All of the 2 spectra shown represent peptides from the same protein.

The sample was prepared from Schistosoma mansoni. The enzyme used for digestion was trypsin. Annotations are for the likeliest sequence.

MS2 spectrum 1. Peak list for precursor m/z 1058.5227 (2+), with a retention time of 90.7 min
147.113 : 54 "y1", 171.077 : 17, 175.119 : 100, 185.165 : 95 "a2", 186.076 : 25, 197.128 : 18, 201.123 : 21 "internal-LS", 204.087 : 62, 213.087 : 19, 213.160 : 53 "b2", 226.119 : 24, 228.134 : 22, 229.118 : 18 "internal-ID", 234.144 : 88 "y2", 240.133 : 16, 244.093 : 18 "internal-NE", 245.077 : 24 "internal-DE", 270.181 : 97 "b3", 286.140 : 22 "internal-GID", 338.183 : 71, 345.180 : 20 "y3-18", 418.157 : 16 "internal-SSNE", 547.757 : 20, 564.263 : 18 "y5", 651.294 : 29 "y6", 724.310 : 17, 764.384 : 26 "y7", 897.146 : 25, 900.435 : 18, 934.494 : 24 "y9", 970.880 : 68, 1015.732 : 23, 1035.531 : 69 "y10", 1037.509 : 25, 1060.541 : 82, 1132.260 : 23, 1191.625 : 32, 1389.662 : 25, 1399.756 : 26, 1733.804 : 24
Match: LVGIDETTDHTGLLSSNESK, 99%

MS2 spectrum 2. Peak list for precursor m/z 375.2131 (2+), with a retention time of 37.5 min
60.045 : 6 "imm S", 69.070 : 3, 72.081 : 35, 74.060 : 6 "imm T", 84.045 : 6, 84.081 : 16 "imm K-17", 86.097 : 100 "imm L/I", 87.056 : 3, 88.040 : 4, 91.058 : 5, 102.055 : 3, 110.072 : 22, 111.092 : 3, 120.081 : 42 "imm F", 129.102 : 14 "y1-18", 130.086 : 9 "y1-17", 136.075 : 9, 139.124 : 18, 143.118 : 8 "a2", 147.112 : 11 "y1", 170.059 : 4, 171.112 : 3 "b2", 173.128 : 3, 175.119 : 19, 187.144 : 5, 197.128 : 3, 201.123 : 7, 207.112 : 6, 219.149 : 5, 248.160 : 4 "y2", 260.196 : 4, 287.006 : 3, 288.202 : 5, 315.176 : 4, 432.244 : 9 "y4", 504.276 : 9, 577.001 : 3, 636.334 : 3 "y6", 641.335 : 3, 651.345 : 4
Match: LGFPSTK, 99%

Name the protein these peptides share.
DUF5736 domain-containing protein (A0A3Q0KQF3).

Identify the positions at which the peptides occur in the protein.
LVGIDETTDHTGLLSSNESK (66-85), LGFPSTK (86-92).

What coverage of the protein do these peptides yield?
27 of 486 residues, which is 6%.